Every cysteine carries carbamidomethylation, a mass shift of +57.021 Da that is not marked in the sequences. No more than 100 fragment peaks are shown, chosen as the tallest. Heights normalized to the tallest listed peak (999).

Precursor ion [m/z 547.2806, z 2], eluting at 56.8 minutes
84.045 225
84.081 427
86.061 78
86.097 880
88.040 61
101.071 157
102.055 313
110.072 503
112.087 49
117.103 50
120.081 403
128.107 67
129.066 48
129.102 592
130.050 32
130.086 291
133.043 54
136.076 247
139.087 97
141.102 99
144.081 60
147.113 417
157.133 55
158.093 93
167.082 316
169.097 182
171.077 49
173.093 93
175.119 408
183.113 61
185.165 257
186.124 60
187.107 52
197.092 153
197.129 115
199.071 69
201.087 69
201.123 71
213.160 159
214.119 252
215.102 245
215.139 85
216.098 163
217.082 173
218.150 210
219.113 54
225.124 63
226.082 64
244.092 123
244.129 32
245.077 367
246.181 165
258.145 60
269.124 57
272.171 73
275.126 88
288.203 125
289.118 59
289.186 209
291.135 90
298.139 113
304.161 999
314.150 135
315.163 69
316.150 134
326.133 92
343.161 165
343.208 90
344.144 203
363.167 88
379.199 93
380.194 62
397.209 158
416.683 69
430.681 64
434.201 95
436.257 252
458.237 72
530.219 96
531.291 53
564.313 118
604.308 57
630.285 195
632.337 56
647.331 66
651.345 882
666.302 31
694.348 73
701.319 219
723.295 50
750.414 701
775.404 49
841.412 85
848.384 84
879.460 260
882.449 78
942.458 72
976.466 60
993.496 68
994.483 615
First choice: VN(deam)EVSQFAAK (confidence 0.98)
Modified residues: deamidation on N2 | Monoisotopic mass: 1092.5451 Da | Matched intensity: 43% | Bonds covered: 9 of 9 | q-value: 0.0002 | From protein: Spectrin alpha chain, non-erythrocytic 1 (Sptan1, P16546) | Residues: 205-214 | Taxon: Mus musculus | Observed mass: 1092.547 Da | Order not shown by the fragments: none
Peak labels: E-18 immonium 84.045; K-17 immonium 84.081; Q immonium 101.071; E immonium 102.055; F immonium 120.081; y1-18 129.102; y1-17 130.086; y1 147.113; a2 187.107; b2-18 197.092; y2-17 201.123; b2 215.102; y2 218.150; y3 289.186; a3 316.150; b3-18 326.133; b3 344.144; SQF internal 363.167; SQFA internal 434.201; y4 436.257; y5 564.313; y6 651.345; y7 750.414; y8 879.460; y9-18 976.466; y9 994.483

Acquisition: The sample material stems from Mus musculus. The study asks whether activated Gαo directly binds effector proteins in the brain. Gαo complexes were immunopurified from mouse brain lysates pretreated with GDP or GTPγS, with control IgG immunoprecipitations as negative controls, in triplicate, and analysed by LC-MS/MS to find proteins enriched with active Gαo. The peptides result from digestion with trypsin. MS used: Q Exactive Plus.